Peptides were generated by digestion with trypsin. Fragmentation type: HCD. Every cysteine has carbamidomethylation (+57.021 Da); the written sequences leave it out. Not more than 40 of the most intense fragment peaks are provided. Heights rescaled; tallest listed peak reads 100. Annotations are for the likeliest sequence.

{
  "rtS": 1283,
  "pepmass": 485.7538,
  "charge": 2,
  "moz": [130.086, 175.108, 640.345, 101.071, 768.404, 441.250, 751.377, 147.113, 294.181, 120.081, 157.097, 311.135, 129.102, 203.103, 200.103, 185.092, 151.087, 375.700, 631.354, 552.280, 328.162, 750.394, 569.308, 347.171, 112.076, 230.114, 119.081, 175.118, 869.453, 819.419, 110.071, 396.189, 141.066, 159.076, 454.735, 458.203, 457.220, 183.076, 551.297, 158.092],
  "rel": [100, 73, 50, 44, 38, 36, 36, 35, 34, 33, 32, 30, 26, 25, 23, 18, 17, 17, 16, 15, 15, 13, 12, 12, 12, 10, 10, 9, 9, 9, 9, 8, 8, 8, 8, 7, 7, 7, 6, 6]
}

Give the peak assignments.
101.07: Q immonium; 120.08: F immonium; 129.10: y1-H2O; 130.09: y1-NH3; 147.11: y1; 175.11: a2; 185.09: b2-H2O; 200.10: int(QA); 203.10: b2; 230.11: int(TQ); 294.18: y2; 328.16: int(QAQ); 347.17: int(AQF); 441.25: y3; 551.30: y4-H2O; 552.28: y4-NH3; 569.31: y4; 640.35: y5; 751.38: y6-NH3; 768.40: y6; 869.45: y7

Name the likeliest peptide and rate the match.
TTQAQFFK, probability 0.99

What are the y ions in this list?
y1, y2, y3, y4, y5, y6 and y7.

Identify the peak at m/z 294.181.
At m/z 294.181: y2, corresponding to the last 2 residues (FK), charge 1+.